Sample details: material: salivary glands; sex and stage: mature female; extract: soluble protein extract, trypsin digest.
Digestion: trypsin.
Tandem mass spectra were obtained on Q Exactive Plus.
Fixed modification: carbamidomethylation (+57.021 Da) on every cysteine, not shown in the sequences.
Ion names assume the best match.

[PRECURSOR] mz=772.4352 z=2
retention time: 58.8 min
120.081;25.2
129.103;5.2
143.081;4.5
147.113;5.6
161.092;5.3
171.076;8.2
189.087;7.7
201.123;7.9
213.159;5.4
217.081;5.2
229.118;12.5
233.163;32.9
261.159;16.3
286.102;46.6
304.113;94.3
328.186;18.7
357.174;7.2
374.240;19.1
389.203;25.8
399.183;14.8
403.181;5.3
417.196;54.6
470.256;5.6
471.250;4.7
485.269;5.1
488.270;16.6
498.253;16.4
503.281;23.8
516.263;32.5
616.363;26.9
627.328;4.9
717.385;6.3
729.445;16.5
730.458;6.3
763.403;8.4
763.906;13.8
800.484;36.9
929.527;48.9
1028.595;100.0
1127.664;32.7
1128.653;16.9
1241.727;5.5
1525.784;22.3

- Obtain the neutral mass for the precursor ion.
  A neutral mass of 1542.856 Da follows from (m/z − 1.00728) × 2.

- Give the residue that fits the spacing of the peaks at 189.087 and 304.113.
  gap=115.026; residue=aspartate (D); residue mass=115.027

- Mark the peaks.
  y1 (147.113) | y3 (374.240) | y4 (503.281) | y5 (616.363) | y6 (729.445) | y7 (800.484) | y8 (929.527) | y9 (1028.595) | y10 (1127.664) | b2 (189.087) | b3 (304.113) | b4 (417.196) | b5 (516.263) | y1-H2O (129.103) | y4-H2O (485.269) | b2-H2O (171.076) | b3-H2O (286.102) | b4-H2O (399.183) | b5-H2O (498.253) | a2 (161.092) | a4 (389.203) | a5 (488.270) | internal-DL-CO (201.123) | internal-LV (213.159) | internal-TD (217.081) | internal-DL (229.118) | internal-DLV (328.186) | internal-IEN (357.174) | internal-IIEN (470.256)

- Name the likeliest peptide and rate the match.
  STDLVVEAIIENIK
Estimated confidence: very strong
Next best: none close